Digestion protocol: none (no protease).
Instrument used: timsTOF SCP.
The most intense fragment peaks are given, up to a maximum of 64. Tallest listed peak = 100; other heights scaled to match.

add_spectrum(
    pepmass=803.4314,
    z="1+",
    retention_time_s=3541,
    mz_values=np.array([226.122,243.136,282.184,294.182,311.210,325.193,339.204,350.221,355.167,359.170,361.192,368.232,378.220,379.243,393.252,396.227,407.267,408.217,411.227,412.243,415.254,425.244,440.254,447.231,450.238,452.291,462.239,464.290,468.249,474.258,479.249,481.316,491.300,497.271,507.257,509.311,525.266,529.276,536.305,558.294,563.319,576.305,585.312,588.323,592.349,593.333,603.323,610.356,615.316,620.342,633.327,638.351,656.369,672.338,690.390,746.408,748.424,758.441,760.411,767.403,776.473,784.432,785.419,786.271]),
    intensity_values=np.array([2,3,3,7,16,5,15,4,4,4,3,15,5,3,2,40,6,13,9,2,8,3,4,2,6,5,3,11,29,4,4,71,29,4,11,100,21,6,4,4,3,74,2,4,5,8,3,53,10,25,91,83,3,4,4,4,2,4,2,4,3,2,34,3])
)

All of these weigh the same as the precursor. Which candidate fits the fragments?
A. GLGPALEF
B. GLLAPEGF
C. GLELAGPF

The answer is A.

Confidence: high, 99%
Peak labels:
* 226.12 = internal-GPA
* 243.14 = internal-LE
* 282.18 = internal-PAL
* 325.19 = b4
* 339.20 = internal-LGPA
* 368.23 = a5
* 378.22 = b5-H2O
* 396.23 = b5
* 408.22 = y3
* 411.23 = internal-PALE
* 479.25 = y4
* 481.32 = a6
* 491.30 = b6-H2O
* 509.31 = b6
* 558.29 = y5-H2O
* 576.31 = y5
* 610.36 = a7
* 615.32 = y6-H2O
* 620.34 = b7-H2O
* 633.33 = y6
* 638.35 = b7
* 746.41 = y7
* 785.42 = prec-H2O
Further peaks fit a co-eluting peptide: NPFGLGSL, 1+, precursor 804.43. Ions: b3 359.17, b5 529.28, y6 593.33, y7 690.39